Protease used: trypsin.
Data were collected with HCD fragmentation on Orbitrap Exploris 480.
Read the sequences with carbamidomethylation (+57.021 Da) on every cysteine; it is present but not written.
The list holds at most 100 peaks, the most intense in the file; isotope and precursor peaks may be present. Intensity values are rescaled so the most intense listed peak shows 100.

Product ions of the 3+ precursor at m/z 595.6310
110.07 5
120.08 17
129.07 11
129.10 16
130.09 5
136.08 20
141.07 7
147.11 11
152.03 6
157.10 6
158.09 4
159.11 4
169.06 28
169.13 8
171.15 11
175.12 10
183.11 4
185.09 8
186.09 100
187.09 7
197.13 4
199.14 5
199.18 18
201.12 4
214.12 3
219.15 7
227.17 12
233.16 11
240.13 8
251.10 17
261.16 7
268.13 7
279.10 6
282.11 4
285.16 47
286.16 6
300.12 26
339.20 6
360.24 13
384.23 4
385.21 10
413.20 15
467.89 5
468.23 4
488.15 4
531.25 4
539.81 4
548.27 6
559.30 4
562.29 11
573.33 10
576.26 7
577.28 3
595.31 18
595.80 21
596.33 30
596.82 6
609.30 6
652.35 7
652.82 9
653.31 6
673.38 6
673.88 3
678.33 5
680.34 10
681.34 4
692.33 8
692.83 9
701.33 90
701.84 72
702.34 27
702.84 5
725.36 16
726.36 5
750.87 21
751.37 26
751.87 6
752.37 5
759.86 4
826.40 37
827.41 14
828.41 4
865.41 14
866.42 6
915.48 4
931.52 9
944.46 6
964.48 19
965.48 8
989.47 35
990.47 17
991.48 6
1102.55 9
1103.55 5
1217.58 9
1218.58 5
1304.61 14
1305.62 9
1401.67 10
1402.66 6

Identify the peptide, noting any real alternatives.
GQVVPSDLYTYSDGKR
Probability correct: 99%

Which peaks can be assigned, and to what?
136.08 = Y immonium, 157.10 = int(PS-28), 158.09 = a2, 169.06 = b2-17, 169.13 = int(VP-28), 171.15 = int(VV-28), 175.12 = y1, 185.09 = int(PS), 186.09 = b2, 187.09 = b2 M+1, 197.13 = int(VP), 199.14 = int(VV), 251.10 = int(YS), 268.13 = b3-17, 282.11 = int(PSD-18), 285.16 = b3, 286.16 = b3 M+1, 300.12 = int(PSD), 360.24 = y3, 384.23 = b4, 413.20 = int(PSDL), 562.29 = y5, 576.26 = int(PSDLY), 609.30 = y10(2+), 692.33 = y12-18(2+), 692.83 = y12-18(2+) M+1, 701.33 = y12(2+), 701.84 = y12(2+) M+1, 702.34 = y12(2+) M+2, 702.84 = y12(2+) M+3, 725.36 = y6, 726.36 = y6 M+1, 750.87 = y13(2+), 826.40 = y7, 827.41 = y7 M+1, 828.41 = y7 M+2, 989.47 = y8, 990.47 = y8 M+1, 991.48 = y8 M+2, 1102.55 = y9, 1103.55 = y9 M+1, 1217.58 = y10, 1218.58 = y10 M+1, 1304.61 = y11, 1305.62 = y11 M+1, 1401.67 = y12, 1402.66 = y12 M+1
Probable co-eluting peptide: LIVNAGGEYVR, 2+, precursor 595.83. Ions: 227.17 = b2, 680.34 = y6, 751.37 = y7, 865.41 = y8, 964.48 = y9